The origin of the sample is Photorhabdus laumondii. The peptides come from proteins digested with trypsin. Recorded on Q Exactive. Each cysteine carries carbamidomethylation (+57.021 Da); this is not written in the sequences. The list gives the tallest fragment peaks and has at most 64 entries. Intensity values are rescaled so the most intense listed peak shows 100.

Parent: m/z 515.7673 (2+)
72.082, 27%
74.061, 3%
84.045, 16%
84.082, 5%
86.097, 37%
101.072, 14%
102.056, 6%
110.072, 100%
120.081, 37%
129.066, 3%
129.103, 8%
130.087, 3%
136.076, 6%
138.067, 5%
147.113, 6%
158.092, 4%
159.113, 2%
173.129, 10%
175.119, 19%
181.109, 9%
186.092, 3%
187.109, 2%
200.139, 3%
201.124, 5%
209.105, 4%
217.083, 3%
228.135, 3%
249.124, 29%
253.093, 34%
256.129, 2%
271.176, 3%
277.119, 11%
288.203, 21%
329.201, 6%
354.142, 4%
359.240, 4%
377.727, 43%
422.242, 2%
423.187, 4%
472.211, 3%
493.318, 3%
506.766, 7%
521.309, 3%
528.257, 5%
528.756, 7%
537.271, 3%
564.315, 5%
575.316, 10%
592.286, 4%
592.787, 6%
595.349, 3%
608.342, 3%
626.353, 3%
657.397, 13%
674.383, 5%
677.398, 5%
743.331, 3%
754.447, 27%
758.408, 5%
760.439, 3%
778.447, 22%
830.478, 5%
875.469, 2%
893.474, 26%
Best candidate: HDTLFEIR (prob. 0.90)
Modifications: none | Bond coverage: 6 of 7 | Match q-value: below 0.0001 | Protein: S-adenosylmethionine:tRNA ribosyltransferase-isomerase (queA, Q7N0I3) | Location: 123-130 | Taxon: Photorhabdus laumondii | Observed mass: 1029.520 Da | Order taken from the database: F5-E6
Labelled peaks: 110.072 [imm H], 120.081 [imm F], 86.097 [imm L/I], 253.093 [b2], 249.124 [internal-FE-CO], 893.474 [y7], 778.447 [y6], 288.203 [y2], 175.119 [y1], 84.045 [imm E-H2O], 277.119 [internal-FE], 506.766 [p-H2O 2+], 102.056 [imm E], 564.315 [y4], 677.398 [y5], 158.092 [y1-NH3], 354.142 [b3], 743.331 [b6], 217.083 [internal-DT], 74.061 [imm T], 760.439 [y6-H2O], 271.176 [y2-NH3], 875.469 [y7-H2O]